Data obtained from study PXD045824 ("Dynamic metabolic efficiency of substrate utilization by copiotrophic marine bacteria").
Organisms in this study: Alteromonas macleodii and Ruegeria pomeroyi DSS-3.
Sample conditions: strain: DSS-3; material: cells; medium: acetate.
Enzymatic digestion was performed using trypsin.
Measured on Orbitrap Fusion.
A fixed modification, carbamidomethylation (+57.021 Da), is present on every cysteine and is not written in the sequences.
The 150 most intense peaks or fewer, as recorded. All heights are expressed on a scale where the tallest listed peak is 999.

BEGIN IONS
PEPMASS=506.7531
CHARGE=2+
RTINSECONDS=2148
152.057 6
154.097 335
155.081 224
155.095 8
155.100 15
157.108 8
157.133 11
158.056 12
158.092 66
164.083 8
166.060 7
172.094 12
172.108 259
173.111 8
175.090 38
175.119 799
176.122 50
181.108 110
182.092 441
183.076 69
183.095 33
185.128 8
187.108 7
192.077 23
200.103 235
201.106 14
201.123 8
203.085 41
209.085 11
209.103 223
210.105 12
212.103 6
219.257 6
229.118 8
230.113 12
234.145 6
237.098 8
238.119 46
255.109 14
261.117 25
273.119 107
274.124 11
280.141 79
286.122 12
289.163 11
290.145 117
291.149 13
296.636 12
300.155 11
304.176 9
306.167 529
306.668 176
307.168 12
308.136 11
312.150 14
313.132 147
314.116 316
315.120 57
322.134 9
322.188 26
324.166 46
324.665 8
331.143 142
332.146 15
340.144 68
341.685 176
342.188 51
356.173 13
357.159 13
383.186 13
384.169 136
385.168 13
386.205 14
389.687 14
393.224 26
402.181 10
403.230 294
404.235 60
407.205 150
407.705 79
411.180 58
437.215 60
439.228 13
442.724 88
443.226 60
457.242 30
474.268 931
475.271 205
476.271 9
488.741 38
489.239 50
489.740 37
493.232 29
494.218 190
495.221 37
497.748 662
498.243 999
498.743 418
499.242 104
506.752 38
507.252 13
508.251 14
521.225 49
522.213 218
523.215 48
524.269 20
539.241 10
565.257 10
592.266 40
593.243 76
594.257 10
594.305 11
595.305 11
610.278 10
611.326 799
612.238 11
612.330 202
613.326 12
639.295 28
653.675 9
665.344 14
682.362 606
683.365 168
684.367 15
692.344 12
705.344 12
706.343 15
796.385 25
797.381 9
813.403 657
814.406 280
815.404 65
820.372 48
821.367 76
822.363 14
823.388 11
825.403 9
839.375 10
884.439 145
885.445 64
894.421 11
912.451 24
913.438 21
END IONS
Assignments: 175.119 y_1; 290.145 y_2; 403.230 y_3; 474.268 y_4; 611.326 y_5; 306.167 y_5^2+; 682.362 y_6; 341.685 y_6^2+; 813.403 y_7; 407.205 y_7^2+; 884.439 y_8; 442.724 y_8^2+; 200.103 b_2; 331.143 b_3; 402.181 b_4; 539.241 b_5; 610.278 b_6; 157.108 y_1-H2O; 158.092 y_1-NH3; 273.119 y_2-NH3; 386.205 y_3-NH3; 457.242 y_4-NH3; 594.305 y_5-NH3; 182.092 b_2-H2O; 183.076 b_2-NH3; 313.132 b_3-H2O; 314.116 b_3-NH3; 384.169 b_4-H2O; 521.225 b_5-H2O; 522.213 b_5-NH3; 261.117 b_5-H2O^2+; 592.266 b_6-H2O; 296.636 b_6-H2O^2+; 705.344 b_7-H2O; 820.372 b_8-H2O; 821.367 b_8-NH3; 411.180 b_8-NH3^2+; 172.108 a_2; 497.748 prec-H2O^2+; 498.243 prec-NH3^2+; 506.752 prec^2+; 157.133 internal AI-CO; 175.090 internal AM-CO; 181.108 internal AH-CO; 185.128 internal AI; 201.123 internal ID-CO; 203.085 internal AM; 209.103 internal AH; 229.118 internal ID; 274.124 internal AMA; 280.141 internal AHA; 300.155 internal AID; 322.188 internal HAI; 340.144 internal MAH; 393.224 internal AHAI; 437.215 internal HAID; 173.111 a_2 iso1; 176.122 y_1 iso1; 183.095 b_2-H2O iso1; 201.106 b_2 iso1; 210.105 internal AH iso1; 291.149 y_2 iso1; 306.668 y_5^2+ iso1; 307.168 y_5^2+ iso2; 315.120 b_3-NH3 iso1; 332.146 b_3 iso1; 342.188 y_6^2+ iso1; 404.235 y_3 iso1; 407.705 y_7^2+ iso1; 443.226 y_8^2+ iso1; 475.271 y_4 iso1; 476.271 y_4 iso2; 498.743 prec-NH3^2+ iso1; 499.242 prec-NH3^2+ iso2; 507.252 prec^2+ iso1; 523.215 b_5-NH3 iso1; 612.330 y_5 iso1; 683.365 y_6 iso1; 684.367 y_6 iso2; 814.406 y_7 iso1; 815.404 y_7 iso2; 885.445 y_8 iso1
Ranked matches: {"QAMAHAIDR": "99%"}
Modifications: none; Chemical formula: C41H69N15O13S; Matched intensity: 88%; Backbone bonds with an ion: 8 of 8; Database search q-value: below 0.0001; Observed mass: 1011.492 Da